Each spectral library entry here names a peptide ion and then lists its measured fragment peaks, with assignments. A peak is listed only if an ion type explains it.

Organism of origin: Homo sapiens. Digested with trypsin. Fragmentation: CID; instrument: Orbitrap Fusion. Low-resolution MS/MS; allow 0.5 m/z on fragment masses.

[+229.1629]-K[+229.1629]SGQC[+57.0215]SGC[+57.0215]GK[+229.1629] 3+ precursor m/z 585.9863
#1 1169.5 | 12 "y9"
#2 898.4 | 12 "y6 isotope"
#3 897.5 | 24 "y6"
#4 860.6 | 8 "b4 isotope"
#5 859.6 | 15 "b4"
#6 737.3 | 41 "y5"
#7 650.4 | 41 "y4"
#8 580.3 | 60 "precursor-H2O³⁺"
#9 576.7 | 100 "y9-H2O²⁺ or y9-NH3²⁺"
#10 554.0 | 50 "b6²⁺"
#11 510.1 | 24 "b5²⁺"
#12 433.3 | 33 "y2"
#13 416.3 | 40 "y2-NH3"
Estimated probability: 0.99

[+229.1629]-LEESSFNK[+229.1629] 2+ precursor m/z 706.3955
#1 1069.5 | 56 "y7"
#2 1051.5 | 16 "y7-H2O"
#3 1036.6 | 26 "b7"
#4 940.5 | 42 "y6"
#5 923.5 | 32 "y6-NH3"
#6 922.5 | 31 "b6"
#7 812.4 | 27 "y5 isotope"
#8 811.4 | 92 "y5"
#9 775.4 | 16 "b5"
#10 724.4 | 34 "y4"
#11 697.7 | 100 "precursor-H2O²⁺"
#12 688.5 | 71 "b4"
#13 637.6 | 45 "y3"
#14 602.4 | 41 "b3 isotope"
#15 601.4 | 89 "b3"
#16 490.3 | 19 "y2"
#17 472.4 | 55 "b2"
#18 444.4 | 16 "a2"
#19 377.2 | 17 "y1 isotope"
#20 376.3 | 69 "y1"
#21 343.2 | 46 "b1"
Estimated probability: 0.99

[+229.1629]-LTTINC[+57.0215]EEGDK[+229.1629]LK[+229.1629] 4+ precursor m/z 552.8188
#1 932.5 | 4 "b6"
#2 860.5 | 9 "b11²⁺"
#3 773.4 | 5 "b5 isotope"
#4 772.5 | 9 "b5"
#5 659.5 | 14 "b4 isotope"
#6 658.5 | 26 "b4"
#7 639.1 | 27 "y7²⁺"
#8 595.8 | 18 "b8²⁺"
#9 574.1 | 100 "y6²⁺"
#10 531.4 | 24 "b7²⁺"
#11 517.5 | 62 "a3"
#12 509.9 | 41 "y5²⁺"
#13 490.4 | 5 "y2 isotope"
#14 489.4 | 24 "y2"
#15 466.8 | 19 "b6²⁺"
#16 377.2 | 6 "y1 isotope"
#17 376.3 | 31 "y1"
Estimated probability: 0.99